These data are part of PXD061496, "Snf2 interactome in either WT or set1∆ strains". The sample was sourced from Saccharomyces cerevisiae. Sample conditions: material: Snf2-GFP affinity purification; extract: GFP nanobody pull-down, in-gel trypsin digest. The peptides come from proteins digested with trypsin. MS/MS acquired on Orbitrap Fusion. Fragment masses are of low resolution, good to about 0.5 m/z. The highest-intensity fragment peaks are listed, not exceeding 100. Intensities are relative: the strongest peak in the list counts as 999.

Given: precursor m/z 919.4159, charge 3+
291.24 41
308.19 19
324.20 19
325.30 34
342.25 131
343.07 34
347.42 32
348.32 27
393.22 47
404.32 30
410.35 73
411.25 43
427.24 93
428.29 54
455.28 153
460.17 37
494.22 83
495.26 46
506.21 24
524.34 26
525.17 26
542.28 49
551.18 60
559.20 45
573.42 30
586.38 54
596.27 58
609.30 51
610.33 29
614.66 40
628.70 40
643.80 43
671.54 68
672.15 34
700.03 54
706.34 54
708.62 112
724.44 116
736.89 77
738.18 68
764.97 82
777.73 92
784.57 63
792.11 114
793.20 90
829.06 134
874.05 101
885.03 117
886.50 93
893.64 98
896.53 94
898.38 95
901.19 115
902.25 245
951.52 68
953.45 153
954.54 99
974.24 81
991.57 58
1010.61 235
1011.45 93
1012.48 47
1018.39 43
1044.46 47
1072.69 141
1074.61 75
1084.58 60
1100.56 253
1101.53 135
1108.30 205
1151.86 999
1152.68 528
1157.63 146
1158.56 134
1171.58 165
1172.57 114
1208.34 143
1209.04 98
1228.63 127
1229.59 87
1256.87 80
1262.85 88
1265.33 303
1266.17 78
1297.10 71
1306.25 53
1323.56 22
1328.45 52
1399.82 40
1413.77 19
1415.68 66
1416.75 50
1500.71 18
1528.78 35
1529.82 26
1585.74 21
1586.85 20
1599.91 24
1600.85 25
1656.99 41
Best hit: INNISAE[Carbamidomethyl]DRADTDLAM[Oxidation]NDDDFLSK
Confidence: possible, 40%
Next best: INNISAEDRAD[Carbamidomethyl]TDLAM[Oxidation]NDDDFLSK (unlikely, 25%); INNISAED[Carbamidomethyl]RADTDLAM[Oxidation]NDDDFLSK (unlikely, 20%)
From protein: Transcription regulatory protein SNF2 (SNF2, P22082) | Protein positions: 1418-1441 | Organism: Saccharomyces cerevisiae
Assignments, assuming the first: 347.42 -> y3 +LSK; 609.30 -> y5 +DF; 724.44 -> y6 +D; 953.45 -> y8 +ND; 1100.56 -> y9 +M[Oxidation]; 1171.58 -> y10 +A; 586.38 -> y10^2; 1399.82 -> y12 +DL; 1500.71 -> y13 +T; 1072.69 -> y18^2; 1108.30 -> y19^2 +A; 1151.86 -> y20^2 +S; 1208.34 -> y21^2 +I; 1265.33 -> y22^2 +N; 342.25 -> b3 +INN; 455.28 -> b4 +I; 542.28 -> b5 +S; 736.89 -> b13^2; 1585.74 -> b14 +L; 1656.99 -> b15 +A; 829.06 -> b15^2; 1074.61 -> b19^2; 706.34 -> y6-H2O; 324.20 -> b3-H2O; 325.30 -> b3-NH3; 524.34 -> b5-H2O; 896.53 -> b8-H2O; 893.64 -> b16-H2O^2; 886.50 -> a8; 1228.63 -> a11; 954.54 -> y8 isotope; 1101.53 -> y9 isotope; 1172.57 -> y10 isotope; 1586.85 -> b14 isotope